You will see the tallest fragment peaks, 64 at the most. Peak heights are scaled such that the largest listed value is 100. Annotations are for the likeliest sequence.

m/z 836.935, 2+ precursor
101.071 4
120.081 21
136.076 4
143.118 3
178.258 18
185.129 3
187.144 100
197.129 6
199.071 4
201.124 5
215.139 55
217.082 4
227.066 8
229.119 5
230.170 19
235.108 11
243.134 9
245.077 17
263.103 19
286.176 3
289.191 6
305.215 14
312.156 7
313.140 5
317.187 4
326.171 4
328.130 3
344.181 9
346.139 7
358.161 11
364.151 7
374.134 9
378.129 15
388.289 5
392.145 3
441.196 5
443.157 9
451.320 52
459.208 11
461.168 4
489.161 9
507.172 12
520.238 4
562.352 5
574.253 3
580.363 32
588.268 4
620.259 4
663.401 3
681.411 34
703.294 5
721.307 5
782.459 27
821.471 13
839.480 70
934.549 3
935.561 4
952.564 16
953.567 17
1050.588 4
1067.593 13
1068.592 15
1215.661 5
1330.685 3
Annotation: 451.320 [y1] | 580.363 [y2] | 681.411 [y3] | 782.459 [y4] | 839.480 [y5] | 952.564 [y6] | 1067.593 [y7] | 215.139 [b2] | 344.181 [b3] | 459.208 [b4] | 721.307 [b6] | 562.352 [y2-H2O] | 663.401 [y3-H2O] | 821.471 [y5-H2O] | 934.549 [y6-H2O] | 197.129 [b2-H2O] | 326.171 [b3-H2O] | 441.196 [b4-H2O] | 588.268 [b5-H2O] | 703.294 [b6-H2O] | 187.144 [a2] | 201.124 [internal DL-CO] | 217.082 [internal ED-CO] | 227.066 [internal ED-H2O] | 229.119 [internal DL] | 235.108 [internal DF-CO] | 243.134 [internal LE] | 245.077 [internal ED] | 263.103 [internal DF] | 358.161 [internal LED] | 374.134 [internal EDF-H2O] | 378.129 [internal DFD] | 392.145 [internal EDF] | 507.172 [internal EDFD] | 120.081 [imm. F] | 305.215 [intact tag] | 953.567 [y6 iso1] | 1068.592 [y7 iso1]
Possible peptides:
* TLEDFDLGTTEK(+304.21) (confident, 99%)
Chemical formula: C67[13C]7H118N14[15N]2O27
Matched intensity: 82%
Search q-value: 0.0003
Residues the ladder does not order: T1-L2

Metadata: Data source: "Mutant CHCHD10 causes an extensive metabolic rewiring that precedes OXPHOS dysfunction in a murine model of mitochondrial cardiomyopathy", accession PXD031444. The analysed material came from Mus musculus. Digestion: trypsin. MS2 spectra: HCD, acquired on Orbitrap Fusion Lumos.